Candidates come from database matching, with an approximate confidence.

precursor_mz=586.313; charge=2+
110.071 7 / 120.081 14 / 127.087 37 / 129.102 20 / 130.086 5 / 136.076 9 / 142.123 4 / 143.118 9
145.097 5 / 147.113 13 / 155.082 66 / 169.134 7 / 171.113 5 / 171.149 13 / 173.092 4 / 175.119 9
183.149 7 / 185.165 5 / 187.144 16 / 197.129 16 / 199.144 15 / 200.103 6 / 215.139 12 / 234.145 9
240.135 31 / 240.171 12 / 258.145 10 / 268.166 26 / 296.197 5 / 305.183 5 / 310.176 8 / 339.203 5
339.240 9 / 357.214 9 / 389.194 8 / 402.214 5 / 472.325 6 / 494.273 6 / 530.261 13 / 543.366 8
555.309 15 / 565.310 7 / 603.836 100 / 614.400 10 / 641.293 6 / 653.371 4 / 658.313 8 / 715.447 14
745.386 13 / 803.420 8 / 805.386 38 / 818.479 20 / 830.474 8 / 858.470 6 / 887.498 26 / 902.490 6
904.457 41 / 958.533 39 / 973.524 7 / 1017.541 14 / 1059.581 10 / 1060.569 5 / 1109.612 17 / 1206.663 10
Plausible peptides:
1. GPIVFQGYYK 0.99
Explained intensity: 36%; Bonds covered: 7 of 9; Measured neutral mass: 1170.611 Da; Stretches of unproven order: G1-P2, G7-Y8
Identified fragments:
110.071 7 (?) / 120.081 14 (immonium F) / 127.087 37 (a2) / 129.102 20 (y1-H2O) / 130.086 5 (y1-NH3) / 136.076 9 (immonium Y) / 142.123 4 (?) / 143.118 9 (?)
145.097 5 (?) / 147.113 13 (y1) / 155.082 66 (b2) / 169.134 7 (?) / 171.113 5 (?) / 171.149 13 (?) / 173.092 4 (?) / 175.119 9 (?)
183.149 7 (?) / 185.165 5 (?) / 187.144 16 (?) / 197.129 16 (?) / 199.144 15 (?) / 200.103 6 (?) / 215.139 12 (?) / 234.145 9 (?)
240.135 31 (?) / 240.171 12 (a3) / 258.145 10 (?) / 268.166 26 (b3) / 296.197 5 (?) / 305.183 5 (?) / 310.176 8 (y2) / 339.203 5 (?)
339.240 9 (?) / 357.214 9 (?) / 389.194 8 (?) / 402.214 5 (?) / 472.325 6 (?) / 494.273 6 (?) / 530.261 13 (y4) / 543.366 8 (?)
555.309 15 (?) / 565.310 7 (?) / 603.836 100 (?) / 614.400 10 (?) / 641.293 6 (y5-NH3) / 653.371 4 (?) / 658.313 8 (y5) / 715.447 14 (?)
745.386 13 (?) / 803.420 8 (?) / 805.386 38 (y6) / 818.479 20 (?) / 830.474 8 (?) / 858.470 6 (?) / 887.498 26 (?) / 902.490 6 (?)
904.457 41 (y7) / 958.533 39 (?) / 973.524 7 (?) / 1017.541 14 (y8) / 1059.581 10 (?) / 1060.569 5 (?) / 1109.612 17 (?) / 1206.663 10 (?)

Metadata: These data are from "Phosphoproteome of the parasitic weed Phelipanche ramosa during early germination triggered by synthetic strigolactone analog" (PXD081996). Protease for the digest: trypsin. Fragmentation: HCD; instrument: Orbitrap Exploris 240.